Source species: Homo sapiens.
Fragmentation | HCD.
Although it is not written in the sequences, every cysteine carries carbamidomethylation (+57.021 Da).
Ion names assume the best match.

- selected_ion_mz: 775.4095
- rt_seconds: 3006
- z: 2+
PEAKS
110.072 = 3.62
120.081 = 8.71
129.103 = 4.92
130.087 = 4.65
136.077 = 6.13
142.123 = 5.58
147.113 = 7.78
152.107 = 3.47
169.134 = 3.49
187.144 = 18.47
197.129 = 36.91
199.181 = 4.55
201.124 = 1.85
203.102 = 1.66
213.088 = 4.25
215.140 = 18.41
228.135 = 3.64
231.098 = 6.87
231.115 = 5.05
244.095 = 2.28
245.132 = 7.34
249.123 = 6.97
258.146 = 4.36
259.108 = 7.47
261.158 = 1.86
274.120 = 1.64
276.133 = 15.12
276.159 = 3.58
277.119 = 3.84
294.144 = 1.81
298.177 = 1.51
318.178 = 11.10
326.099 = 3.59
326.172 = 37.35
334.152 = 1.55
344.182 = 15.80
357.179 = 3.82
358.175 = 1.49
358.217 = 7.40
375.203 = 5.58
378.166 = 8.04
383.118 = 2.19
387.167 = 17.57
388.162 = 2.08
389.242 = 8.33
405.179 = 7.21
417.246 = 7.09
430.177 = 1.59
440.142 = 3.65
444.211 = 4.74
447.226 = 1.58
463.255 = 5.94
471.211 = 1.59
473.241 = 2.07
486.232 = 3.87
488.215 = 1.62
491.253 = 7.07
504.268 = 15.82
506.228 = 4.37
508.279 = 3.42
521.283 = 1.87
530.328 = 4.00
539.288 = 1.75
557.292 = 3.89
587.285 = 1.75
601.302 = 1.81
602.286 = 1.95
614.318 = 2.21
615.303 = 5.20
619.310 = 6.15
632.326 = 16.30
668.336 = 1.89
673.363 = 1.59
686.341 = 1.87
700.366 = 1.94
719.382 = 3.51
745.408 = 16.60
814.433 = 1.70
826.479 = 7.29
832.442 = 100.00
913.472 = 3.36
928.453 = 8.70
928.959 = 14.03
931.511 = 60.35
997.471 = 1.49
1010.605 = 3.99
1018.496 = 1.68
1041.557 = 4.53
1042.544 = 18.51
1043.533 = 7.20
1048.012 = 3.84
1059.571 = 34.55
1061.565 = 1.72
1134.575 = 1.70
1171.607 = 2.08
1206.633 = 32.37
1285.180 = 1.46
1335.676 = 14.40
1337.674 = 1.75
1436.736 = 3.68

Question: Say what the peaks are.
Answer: 147.113 -> y1 +K | 276.159 -> y2 +E | 389.242 -> y3 +L | 504.268 -> y4 +D | 632.326 -> y5 +Q | 745.408 -> y6 +L | 832.442 -> y7 +S | 931.511 -> y8 +V | 1059.571 -> y9 +Q | 1206.633 -> y10 +F | 1335.676 -> y11 +E | 668.336 -> y11++ | 1436.736 -> y12 +T | 215.140 -> b2 +LT | 344.182 -> b3 +E | 491.253 -> b4 +F | 619.310 -> b5 +Q | 129.103 -> y1-H2O | 130.087 -> y1-NH3 | 258.146 -> y2-H2O | 614.318 -> y5-H2O | 615.303 -> y5-NH3 | 814.433 -> y7-H2O | 1041.557 -> y9-H2O | 1042.544 -> y9-NH3 | 521.283 -> y9-H2O++ | 197.129 -> b2-H2O | 326.172 -> b3-H2O | 473.241 -> b4-H2O | 601.302 -> b5-H2O | 602.286 -> b5-NH3 | 700.366 -> b6-H2O | 187.144 -> a2 | 463.255 -> a4 | 201.124 -> SL internal | 203.102 -> TE-CO internal | 213.088 -> TE-H2O internal | 228.135 -> QV internal | 231.098 -> TE internal | 244.095 -> QD internal | 249.123 -> EF-CO internal | 259.108 -> EF-H2O internal | 276.133 -> FQ internal | 277.119 -> EF internal | 357.179 -> LQD internal | 375.203 -> FQV internal | 378.166 -> TEF internal | 387.167 -> EFQ-H2O internal | 405.179 -> EFQ internal | 444.211 -> SLQD internal | 506.228 -> TEFQ internal | 120.081 -> imm(F)

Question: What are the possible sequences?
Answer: LTEFQVSLQDLEK
Estimated confidence: 0.99
Alternative assignments: none

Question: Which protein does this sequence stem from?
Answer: Nuclease EXOG, mitochondrial (EXOG, Q9Y2C4), residues 262 to 274.